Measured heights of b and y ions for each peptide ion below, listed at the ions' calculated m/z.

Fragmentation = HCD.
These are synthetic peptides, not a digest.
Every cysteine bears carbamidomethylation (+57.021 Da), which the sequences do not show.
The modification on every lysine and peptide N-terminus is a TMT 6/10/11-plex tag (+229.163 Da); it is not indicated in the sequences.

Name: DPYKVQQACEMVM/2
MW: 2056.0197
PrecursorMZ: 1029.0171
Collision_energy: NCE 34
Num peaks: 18
150.058 3 y1
249.127 5 y2
345.197 100 b1
442.250 2 b2
595.353 23 b6(2+)
605.313 6 b3
659.382 32 b7(2+)
694.901 22 b8(2+)
774.916 22 b9(2+)
839.437 46 b10(2+)
904.957 15 b11(2+)
954.492 5 b12(2+)
962.571 6 b4
1061.640 4 b5
1189.698 3 b6
1317.757 2 b7
1388.794 1 b8
1712.837 2 y12

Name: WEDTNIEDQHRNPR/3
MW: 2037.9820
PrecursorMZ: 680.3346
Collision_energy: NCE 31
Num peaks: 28
175.119 15 y1
271.662 1 y4(2+)
272.172 14 y2
340.191 6 y5(2+)
386.215 9 y3
404.220 100 y6(2+)
416.250 6 b1
461.734 31 y7(2+)
526.255 2 y8(2+)
542.316 2 y4
545.292 9 b2
582.797 2 y9(2+)
660.319 64 b3
690.342 70 y11(2+)
747.856 11 y12(2+)
749.344 2 b10(2+)
761.367 7 b4
807.433 6 y6
812.377 15 y13(2+)
827.395 8 b11(2+)
875.410 21 b5
884.416 15 b12(2+)
922.460 2 y7
932.942 17 b13(2+)
988.494 7 b6
1117.536 13 b7
1232.563 43 b8
1360.622 4 b9

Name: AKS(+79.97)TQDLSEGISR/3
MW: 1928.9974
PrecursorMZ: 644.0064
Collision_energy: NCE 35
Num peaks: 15
175.119 96 y1
262.151 10 y2
301.207 24 b1
329.736 33 b2(2+)
432.257 73 y4
561.299 16 y5
585.302 35 b6(2+)
641.844 12 b7(2+)
648.331 31 y6
749.881 8 b9(2+)
761.415 100 y7
778.392 9 b10(2+)
876.442 25 y8
1004.501 11 y9
1105.548 18 y10